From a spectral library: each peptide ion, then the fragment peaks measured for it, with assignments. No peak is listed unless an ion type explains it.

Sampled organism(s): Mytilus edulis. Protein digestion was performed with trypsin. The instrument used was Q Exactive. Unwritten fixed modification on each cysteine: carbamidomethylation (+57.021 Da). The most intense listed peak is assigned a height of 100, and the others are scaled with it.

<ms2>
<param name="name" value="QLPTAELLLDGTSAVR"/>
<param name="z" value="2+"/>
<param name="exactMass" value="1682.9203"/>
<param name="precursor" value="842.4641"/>
<mass_to_charge>143.117 171.112 175.119 181.097 199.107 214.154 224.139 225.122 242.149 252.133 270.145 399.183 512.268 590.322 623.306 705.348 818.432 931.517 1044.603 1173.646 1244.687 1345.724 1442.783</mass_to_charge>
<relInt>7 21 21 12 9 29 6 7 9 5 6 11 10 64 8 42 56 52 43 21 27 17 100</relInt>
<label>"int AV-CO" "int AV" "y1+" "int PT-H2O" "int PT" "a2+" "b2-H2O+" "b2-NH3+" "b2+" "int PTA-H2O" "int PTA" "int PTAE" "int PTAEL" "y6+" "b6-NH3+" "y7+" "y8+" "y9+" "y10+" "y11+" "y12+" "y13+" "y14+"</label>
</ms2>
Certainty: high, 99%

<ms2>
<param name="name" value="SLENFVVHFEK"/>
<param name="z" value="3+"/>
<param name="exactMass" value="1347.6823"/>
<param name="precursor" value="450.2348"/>
<mass_to_charge>102.055 110.071 120.080 129.102 130.086 147.112 173.128 201.122 215.137 226.081 237.135 243.132 244.091 257.139 276.154 285.133 336.201 373.146 384.200 391.158 396.163 414.175 423.222 483.269 513.243 560.279 659.347 758.414 905.484</mass_to_charge>
<relInt>16 26 44 10 7 11 100 11 4 11 8 2 12 9 4 24 5 8 10 3 6 4 17 4 4 21 20 13 7</relInt>
<label>"immonium E" "immonium H" "immonium F" "y1-H2O+" "y1-NH3+" "y1+" "a2+" "b2+" "int LE-CO" "int EN-H2O" "int VH" "int LE" "int EN" "int HF-CO" "y2+" "int HF" "int VVH" "int ENF-H2O" "int VHF" "int ENF" "int HFE-H2O" "int HFE" "y3+" "int FVVH" "int VHFE" "y4+" "y5+" "y6+" "y7+"</label>
</ms2>
Certainty: high, 99%

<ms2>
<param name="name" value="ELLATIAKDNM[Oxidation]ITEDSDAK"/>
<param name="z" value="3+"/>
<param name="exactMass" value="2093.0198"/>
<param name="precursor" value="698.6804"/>
<mass_to_charge>147.112 157.133 185.128 200.138 201.122 215.138 218.150 225.122 243.133 268.165 286.177 338.206 356.217 357.214 420.207 510.290 535.236 664.277 727.330 727.828 765.324 834.384 878.409 961.448 1025.441 1075.489 1190.513 1236.509 1237.497 1254.504 1318.610 1382.615</mass_to_charge>
<relInt>16 8 10 24 7 100 32 13 53 22 18 25 10 10 22 8 19 19 10 11 60 6 18 9 7 11 35 7 7 31 8 10</relInt>
<label>"y1+" "int LA-CO" "int LA" "y2-H2O+" "y2-NH3+" "a2+" "y2+" "b2-H2O+" "b2+" "int LAT-H2O" "int LAT" "b3-H2O+" "b3+" "int ATIA" "y4+" "b5-H2O+" "y5+" "y6+" "y13++" "y13++ M+1" "y7+" "y15++" "y8+" "y9-CH4SO+" "y9+" "y10-CH4SO+" "y11-CH4SO+" "y11-H2O+" "y11-NH3+" "y11+" "y12-CH4SO+" "y12+"</label>
</ms2>
Certainty: high, 99%

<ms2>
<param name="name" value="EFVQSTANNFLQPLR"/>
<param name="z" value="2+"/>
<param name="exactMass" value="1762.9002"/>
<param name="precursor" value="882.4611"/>
<mass_to_charge>175.118 228.132 249.122 277.116 358.176 368.224 385.255 513.314 626.397 773.467 887.510 1001.541 1072.583 1173.631 1260.661 1371.683 1388.715</mass_to_charge>
<relInt>34 12 44 57 16 10 85 36 10 12 23 33 56 47 100 12 63</relInt>
<label>"y1+" "int VQ" "a2+" "b2+" "b3-H2O+" "y3-NH3+" "y3+" "y4+" "y5+" "y6+" "y7+" "y8+" "y9+" "y10+" "y11+" "y12-NH3+" "y12+"</label>
</ms2>
Certainty: high, 99%